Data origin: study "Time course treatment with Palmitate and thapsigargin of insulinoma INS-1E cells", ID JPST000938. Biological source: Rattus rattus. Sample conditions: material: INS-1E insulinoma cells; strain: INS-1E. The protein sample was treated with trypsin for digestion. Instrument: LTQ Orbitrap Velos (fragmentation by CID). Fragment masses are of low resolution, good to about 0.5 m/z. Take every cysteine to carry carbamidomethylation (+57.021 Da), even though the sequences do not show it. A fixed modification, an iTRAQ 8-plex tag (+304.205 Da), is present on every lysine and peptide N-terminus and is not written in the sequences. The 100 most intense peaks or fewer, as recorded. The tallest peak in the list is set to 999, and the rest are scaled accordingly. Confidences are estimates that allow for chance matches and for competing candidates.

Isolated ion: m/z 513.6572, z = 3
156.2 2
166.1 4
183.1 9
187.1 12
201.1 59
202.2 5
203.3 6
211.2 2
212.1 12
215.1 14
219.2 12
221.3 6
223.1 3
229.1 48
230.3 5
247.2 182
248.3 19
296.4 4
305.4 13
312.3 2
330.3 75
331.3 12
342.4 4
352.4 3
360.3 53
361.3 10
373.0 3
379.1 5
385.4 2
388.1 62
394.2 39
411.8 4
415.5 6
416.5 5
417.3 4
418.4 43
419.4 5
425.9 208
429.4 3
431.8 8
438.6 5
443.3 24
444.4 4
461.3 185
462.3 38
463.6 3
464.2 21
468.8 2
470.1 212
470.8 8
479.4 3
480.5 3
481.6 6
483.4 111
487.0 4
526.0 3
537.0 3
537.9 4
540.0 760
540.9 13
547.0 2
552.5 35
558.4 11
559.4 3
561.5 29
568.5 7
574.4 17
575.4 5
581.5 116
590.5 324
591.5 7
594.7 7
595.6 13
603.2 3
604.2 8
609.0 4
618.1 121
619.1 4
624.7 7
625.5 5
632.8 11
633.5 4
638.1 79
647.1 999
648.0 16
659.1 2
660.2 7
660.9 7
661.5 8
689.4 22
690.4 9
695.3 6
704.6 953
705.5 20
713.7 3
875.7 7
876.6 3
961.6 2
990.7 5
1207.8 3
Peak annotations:
647.1: b6++
704.6: b7++
540.0: b4++
590.5: b5++
425.9: b2++
461.3: y4+
247.2: y2+
581.5: b5-H2O++
483.4: b3++
638.1: b6-H2O++
360.3: y3+
229.1: y2-H2O+
418.4: b1+
462.3: y4+ isotope
552.5: y7-H2O++
561.5: y7++
443.3: y4-H2O+
689.4: y6+
361.3: y3+ isotope
690.4: y6+ isotope
419.4: b1+ isotope
444.4: y4-H2O+ isotope
Hits:
1) LKDITLDI | weak, 50%
2) LKDLTLDI | weak, 50%
The sequence fits with Ile and with Leu.